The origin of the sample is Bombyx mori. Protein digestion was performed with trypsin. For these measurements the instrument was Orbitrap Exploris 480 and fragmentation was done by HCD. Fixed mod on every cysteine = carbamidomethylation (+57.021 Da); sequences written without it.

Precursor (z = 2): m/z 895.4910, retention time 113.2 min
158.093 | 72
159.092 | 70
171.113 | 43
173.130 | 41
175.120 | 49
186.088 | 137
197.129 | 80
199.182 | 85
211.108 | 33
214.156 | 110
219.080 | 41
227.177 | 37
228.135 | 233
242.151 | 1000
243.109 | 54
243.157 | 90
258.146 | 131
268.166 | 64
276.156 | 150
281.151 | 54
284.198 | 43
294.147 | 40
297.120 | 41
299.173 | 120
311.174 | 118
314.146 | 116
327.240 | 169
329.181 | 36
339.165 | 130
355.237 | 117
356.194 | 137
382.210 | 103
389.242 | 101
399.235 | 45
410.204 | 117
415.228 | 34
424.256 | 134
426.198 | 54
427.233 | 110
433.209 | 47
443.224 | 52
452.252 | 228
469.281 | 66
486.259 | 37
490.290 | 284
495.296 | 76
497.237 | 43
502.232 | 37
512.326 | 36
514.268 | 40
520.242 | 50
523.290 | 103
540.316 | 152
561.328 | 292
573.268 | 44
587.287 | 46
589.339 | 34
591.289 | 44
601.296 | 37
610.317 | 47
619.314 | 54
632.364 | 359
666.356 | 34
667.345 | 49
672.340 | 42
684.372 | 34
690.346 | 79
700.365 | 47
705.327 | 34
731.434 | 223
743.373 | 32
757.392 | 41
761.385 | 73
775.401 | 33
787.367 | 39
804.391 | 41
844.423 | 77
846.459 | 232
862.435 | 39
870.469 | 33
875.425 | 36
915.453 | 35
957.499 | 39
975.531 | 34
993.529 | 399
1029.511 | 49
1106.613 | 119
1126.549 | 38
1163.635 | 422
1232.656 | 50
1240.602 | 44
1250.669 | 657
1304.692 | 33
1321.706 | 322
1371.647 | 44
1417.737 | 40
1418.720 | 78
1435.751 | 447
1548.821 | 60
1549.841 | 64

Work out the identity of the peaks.
242.151 (b3+); 1250.669 (y12+); 1435.751 (y14+); 1163.635 (y11+); 993.529 (y9+); 632.364 (y6+); 1321.706 (y13+); 561.328 (y5+); 490.290 (y4+); 228.135 (int(IN)); 846.459 (y8+); 452.252 (b5-NH3+); 731.434 (y7+); 327.240 (a4+); 540.316 (b6+); 276.156 (y2+); 186.088 (int(NA)); 258.146 (y2-H2O+); 299.173 (int(INA)); 1106.613 (y10+); 355.237 (b4+); 214.156 (a3+); 523.290 (b6-NH3+); 389.242 (y3+); 199.182 (int(II-CO)); 1418.720 (y14-NH3+); 158.093 (int(NA-CO)); 469.281 (b5+); 1548.821 (y15+); 1232.656 (y12-H2O+); 667.345 (b8-NH3+); 610.317 (b7-NH3+); 433.209 (int(GLFD)); 171.113 (int(GI)); 284.198 (int(GII)); 1417.737 (y14-H2O+); 227.177 (int(II)); 329.181 (int(ASGL)); 666.356 (b8-H2O+); 684.372 (b8+)

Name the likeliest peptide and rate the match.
{"AGIINASGLFDVAATIEK": "almost certain, 99%"}

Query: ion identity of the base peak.
The signal at m/z 242.151 corresponds to b3+, namely the first 3 residues (AGI), charge 1+.

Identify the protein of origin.
Odorant-binding protein 6 (OBP6, B8ZWK6), residues 115 to 132 (other genes whose proteins hold it: 2).